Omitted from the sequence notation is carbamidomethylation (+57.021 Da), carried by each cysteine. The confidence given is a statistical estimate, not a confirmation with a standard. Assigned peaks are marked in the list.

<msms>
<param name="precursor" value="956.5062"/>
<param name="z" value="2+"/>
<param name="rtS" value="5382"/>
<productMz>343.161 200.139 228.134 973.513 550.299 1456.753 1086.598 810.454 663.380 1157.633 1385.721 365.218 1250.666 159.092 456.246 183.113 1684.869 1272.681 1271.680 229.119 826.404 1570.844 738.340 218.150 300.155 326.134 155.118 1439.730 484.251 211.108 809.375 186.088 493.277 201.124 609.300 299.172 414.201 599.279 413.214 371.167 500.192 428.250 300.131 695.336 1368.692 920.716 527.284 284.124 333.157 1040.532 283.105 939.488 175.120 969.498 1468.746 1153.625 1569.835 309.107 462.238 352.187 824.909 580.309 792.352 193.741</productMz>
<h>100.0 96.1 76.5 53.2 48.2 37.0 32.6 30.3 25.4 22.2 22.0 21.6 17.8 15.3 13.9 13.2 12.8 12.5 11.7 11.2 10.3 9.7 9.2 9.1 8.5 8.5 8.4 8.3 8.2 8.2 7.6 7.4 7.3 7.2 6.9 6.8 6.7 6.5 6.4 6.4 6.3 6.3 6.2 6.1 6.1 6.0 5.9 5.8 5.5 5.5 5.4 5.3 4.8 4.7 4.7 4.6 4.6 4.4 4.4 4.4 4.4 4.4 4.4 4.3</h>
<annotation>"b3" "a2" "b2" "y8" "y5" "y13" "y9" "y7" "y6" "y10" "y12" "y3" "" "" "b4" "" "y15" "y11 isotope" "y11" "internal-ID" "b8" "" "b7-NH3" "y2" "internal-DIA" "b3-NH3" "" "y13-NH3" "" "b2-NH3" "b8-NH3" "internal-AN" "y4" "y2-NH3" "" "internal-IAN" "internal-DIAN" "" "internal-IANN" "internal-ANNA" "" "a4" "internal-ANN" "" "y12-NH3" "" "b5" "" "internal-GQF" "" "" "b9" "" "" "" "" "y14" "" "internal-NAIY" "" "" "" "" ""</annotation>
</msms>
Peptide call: NIDIANNAIYFLGQFAK
Confidence: 99%
Modified residues: none
Cleavages seen: 14 of 16
Protein: HEAT repeat domain containing protein (EHI_151640, C4LSK5)
Organism: Entamoeba histolytica
Observed mass: 1910.998 Da
Order not shown by the fragments: N1-I2, A16-K17

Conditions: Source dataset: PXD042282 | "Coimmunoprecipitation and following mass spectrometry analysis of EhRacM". Organism(s): Entamoeba histolytica HM-1:IMSS. Sample conditions: strain: HM-1:IMSS; material: trophozoites; genotype: HA-EhRacM overexpression; treatment: DSP crosslinking; medium: BIS medium; extract: anti-HA co-immunoprecipitation eluate. Protease: trypsin. These spectra were measured on Orbitrap Fusion Lumos.